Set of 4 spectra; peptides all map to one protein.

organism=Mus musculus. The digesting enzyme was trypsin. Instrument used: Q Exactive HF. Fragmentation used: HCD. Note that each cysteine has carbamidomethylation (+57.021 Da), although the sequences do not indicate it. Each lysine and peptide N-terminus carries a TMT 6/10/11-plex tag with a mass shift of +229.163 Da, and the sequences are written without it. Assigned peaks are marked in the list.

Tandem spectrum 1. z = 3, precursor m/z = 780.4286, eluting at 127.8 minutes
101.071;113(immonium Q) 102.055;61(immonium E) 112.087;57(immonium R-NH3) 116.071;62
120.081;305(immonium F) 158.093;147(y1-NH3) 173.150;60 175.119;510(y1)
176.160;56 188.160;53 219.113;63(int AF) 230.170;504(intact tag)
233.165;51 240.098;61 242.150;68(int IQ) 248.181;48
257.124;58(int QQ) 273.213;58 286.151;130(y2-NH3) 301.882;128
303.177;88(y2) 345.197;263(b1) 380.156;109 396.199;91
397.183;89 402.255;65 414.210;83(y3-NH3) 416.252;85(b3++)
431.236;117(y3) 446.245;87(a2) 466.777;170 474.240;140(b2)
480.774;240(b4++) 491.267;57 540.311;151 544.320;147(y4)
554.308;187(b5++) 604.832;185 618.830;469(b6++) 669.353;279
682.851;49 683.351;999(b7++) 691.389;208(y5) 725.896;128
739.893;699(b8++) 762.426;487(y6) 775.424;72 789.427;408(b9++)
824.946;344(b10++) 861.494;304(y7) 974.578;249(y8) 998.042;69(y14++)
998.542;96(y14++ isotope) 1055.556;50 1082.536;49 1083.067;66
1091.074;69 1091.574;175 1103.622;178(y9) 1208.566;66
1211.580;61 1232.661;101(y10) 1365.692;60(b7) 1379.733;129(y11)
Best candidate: DEKEFEELVAFIQQR
Chance of being right: 0.99

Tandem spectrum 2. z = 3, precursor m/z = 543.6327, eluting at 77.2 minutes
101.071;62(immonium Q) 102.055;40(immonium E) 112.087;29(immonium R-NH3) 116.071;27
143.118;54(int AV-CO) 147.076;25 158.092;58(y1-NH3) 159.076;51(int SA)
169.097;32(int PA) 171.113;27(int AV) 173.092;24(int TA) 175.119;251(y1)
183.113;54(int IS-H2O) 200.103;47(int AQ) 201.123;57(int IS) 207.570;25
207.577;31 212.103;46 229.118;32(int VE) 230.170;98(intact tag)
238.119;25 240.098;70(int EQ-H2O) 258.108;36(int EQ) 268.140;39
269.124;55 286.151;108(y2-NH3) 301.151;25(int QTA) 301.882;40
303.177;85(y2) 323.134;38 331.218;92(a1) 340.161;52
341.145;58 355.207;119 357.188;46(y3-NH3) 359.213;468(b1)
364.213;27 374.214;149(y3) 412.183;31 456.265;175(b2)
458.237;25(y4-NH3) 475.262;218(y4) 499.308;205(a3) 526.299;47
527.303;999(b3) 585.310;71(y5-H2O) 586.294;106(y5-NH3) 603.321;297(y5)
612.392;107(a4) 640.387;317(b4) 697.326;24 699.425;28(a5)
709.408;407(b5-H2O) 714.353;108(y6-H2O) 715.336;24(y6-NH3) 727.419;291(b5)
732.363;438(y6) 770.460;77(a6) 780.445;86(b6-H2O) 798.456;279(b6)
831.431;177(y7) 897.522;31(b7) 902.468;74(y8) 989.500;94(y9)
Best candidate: EPAISAVEQTAQR
Chance of being right: 0.99

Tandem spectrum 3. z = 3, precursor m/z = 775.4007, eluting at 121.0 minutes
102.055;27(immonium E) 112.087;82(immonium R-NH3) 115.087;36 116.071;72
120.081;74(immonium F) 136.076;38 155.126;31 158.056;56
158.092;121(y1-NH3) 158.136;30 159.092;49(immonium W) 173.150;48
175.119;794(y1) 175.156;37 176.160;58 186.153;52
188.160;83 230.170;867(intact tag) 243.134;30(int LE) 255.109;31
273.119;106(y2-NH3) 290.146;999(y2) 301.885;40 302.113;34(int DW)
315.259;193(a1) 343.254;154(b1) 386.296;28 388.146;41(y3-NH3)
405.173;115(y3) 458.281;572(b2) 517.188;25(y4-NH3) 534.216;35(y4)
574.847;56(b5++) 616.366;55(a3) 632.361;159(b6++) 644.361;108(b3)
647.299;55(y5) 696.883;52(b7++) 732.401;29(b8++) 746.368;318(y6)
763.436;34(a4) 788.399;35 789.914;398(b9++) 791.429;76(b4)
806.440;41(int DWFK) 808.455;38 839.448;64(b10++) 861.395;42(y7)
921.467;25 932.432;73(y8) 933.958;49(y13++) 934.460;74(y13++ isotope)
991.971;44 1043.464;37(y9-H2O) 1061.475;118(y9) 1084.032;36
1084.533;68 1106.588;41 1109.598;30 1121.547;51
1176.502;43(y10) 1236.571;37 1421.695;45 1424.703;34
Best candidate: IDWFKDEADVLEDDR
Chance of being right: 0.99

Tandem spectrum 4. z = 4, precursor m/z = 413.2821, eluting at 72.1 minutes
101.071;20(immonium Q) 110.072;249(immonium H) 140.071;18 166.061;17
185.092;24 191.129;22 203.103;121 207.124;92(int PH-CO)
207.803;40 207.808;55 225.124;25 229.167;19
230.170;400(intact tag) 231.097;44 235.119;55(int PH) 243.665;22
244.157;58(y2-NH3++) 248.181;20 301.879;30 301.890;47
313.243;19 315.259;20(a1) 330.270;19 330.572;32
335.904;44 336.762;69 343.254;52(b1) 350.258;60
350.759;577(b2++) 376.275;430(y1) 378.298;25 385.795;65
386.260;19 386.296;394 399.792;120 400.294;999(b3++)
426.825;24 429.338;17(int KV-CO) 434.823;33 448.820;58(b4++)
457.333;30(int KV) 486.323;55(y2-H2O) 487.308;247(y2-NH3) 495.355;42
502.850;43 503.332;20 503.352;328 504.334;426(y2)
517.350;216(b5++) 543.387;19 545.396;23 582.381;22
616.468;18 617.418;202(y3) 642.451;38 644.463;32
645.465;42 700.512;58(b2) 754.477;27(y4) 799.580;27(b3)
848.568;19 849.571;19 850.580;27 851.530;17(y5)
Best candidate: LKVPHLQK
Chance of being right: 0.99

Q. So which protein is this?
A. Titin (Ttn, A2ASS6).